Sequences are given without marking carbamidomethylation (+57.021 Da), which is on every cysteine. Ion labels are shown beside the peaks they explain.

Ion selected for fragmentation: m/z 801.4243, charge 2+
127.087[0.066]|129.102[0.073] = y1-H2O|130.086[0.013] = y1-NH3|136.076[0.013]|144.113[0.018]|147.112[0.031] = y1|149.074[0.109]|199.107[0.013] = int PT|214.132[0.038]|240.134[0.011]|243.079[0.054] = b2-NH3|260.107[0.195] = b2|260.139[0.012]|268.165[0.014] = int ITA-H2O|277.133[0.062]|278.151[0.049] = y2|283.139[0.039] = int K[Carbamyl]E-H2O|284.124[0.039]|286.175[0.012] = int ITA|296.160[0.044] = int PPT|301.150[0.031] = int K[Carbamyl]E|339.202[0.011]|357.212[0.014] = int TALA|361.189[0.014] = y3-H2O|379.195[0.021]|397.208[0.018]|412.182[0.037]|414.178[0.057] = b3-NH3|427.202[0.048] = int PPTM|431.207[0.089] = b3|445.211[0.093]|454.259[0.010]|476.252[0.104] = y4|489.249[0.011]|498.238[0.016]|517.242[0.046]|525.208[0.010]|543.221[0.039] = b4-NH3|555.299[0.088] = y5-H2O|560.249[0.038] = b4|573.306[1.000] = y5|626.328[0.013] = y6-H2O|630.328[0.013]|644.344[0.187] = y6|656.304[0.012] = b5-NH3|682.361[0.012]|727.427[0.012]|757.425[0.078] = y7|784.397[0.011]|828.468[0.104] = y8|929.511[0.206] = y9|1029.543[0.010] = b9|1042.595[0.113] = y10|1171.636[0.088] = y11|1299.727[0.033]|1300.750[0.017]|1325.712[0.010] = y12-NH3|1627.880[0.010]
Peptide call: MQK[Carbamyl]EITALAPPTMK
Chance of being right: 90%
Mods: carbamylation on K3 | Formula: C69H120N18O21S2 | Mass error: +1.5 ppm | Share of listed intensity explained: 79% | Precursor neutral mass: 1600.834 Da

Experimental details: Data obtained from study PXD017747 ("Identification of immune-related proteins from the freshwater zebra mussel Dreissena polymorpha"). Sample origin: Dreissena polymorpha. Digest: trypsin. Source instrument: Q Exactive HF.